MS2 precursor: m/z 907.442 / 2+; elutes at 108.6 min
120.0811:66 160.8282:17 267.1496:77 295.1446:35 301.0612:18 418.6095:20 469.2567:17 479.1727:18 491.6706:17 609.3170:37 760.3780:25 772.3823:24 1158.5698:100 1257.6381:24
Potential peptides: {"FFFDVGSNKYGVFMR": "90%"}
Calculated mass: 1812.8658 Da | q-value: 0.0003 | Taxon: Homo sapiens | Measured neutral mass: 1812.869 Da | Residues the ladder does not order: F3-D4, G6-K9, G11-R15
Matched peaks: 1158.5698 y(10); 267.1496 a(2); 120.0811 imm F; 609.3170 y(5); 295.1446 b(2); 760.3780 y(13)++; 1257.6381 y(11); 772.3823 y(6)

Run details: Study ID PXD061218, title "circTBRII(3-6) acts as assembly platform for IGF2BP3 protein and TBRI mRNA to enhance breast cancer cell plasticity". Origin (species): Homo sapiens. Recorded for this sample: strain: MDA-MB-231; material: cell lysate; extract: RNA pull-down with biotinylated antisense probe, on-bead tryptic digest. enzyme=trypsin. Acquired on Orbitrap Exploris 480 with HCD.